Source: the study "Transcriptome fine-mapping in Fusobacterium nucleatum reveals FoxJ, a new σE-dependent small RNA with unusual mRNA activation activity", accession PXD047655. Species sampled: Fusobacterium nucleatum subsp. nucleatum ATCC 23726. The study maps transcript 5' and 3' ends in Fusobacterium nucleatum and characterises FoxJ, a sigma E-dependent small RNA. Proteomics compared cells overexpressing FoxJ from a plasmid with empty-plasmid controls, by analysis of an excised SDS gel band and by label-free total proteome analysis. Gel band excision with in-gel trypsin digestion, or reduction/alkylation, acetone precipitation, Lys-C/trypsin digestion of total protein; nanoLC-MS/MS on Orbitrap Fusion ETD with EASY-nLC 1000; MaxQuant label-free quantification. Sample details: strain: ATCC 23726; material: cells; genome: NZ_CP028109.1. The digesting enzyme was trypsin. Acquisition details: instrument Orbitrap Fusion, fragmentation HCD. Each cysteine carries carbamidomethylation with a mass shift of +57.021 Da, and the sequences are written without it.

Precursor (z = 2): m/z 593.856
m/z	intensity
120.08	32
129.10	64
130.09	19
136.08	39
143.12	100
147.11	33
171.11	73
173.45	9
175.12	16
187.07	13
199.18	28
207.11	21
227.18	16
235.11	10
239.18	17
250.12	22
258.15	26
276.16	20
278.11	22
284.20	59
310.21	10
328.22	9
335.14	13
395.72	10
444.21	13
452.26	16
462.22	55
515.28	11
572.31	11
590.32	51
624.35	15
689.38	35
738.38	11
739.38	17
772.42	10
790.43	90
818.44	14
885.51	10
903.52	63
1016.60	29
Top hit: GILLTVKGEEK [0.99]
Calculated mass: 1185.6969 Da; Bonds covered: 8 of 10
Peak identities:
- y1-H2O, 129.10
- y1-NH3, 130.09
- a2, 143.12
- y1, 147.11
- b2, 171.11
- int GE, 187.07
- int IL-CO, 199.18
- int IL, 227.18
- y2-H2O, 258.15
- y2, 276.16
- b3, 284.20
- int LLT-H2O, 310.21
- int LLT, 328.22
- y7^2, 395.72
- y4-H2O, 444.21
- y8^2, 452.26
- y4, 462.22
- y5-H2O, 572.31
- y5, 590.32
- y6, 689.38
- y7-H2O, 772.42
- y7, 790.43
- y8-H2O, 885.51
- y8, 903.52
- y9, 1016.60